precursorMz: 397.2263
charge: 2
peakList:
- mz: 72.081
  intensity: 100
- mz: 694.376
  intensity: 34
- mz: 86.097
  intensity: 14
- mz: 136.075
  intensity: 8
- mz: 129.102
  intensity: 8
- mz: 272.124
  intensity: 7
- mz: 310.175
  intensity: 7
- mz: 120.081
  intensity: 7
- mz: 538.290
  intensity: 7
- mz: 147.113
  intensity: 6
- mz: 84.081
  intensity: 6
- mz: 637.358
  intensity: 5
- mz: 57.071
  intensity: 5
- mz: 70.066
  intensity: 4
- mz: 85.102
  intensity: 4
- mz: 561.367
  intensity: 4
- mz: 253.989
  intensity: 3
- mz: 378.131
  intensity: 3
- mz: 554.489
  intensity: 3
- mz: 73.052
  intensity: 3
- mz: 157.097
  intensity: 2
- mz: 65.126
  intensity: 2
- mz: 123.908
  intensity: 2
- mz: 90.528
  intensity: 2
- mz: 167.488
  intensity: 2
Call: VGVDIYK
Estimated probability: 0.90
Runners-up: VGVDLYK [0.10]
The sequence fits with Ile and with Leu.
Modifications: none
Formula: C37H60N8O11
Intensity explained: 82%
Neutral mass: 792.438 Da
Order taken from the database: D4-I5
Identified fragments for the first candidate:
ion	m/z
immonium V	72.081
immonium K-NH3	84.081
immonium L/I	86.097
a2+	129.102
immonium Y	136.075
y1+	147.113
b2+	157.097
internal-GVD	272.124
y2+	310.175
y4+	538.290
y5+	637.358
y6+	694.376

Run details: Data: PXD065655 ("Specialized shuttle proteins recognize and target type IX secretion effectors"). Species of origin: Flavobacterium johnsoniae. The protease used was trypsin. MS used: Q Exactive Plus. These are deconvoluted peaks, so an ion of higher charge, the precursor included, can appear at its 1+ m/z.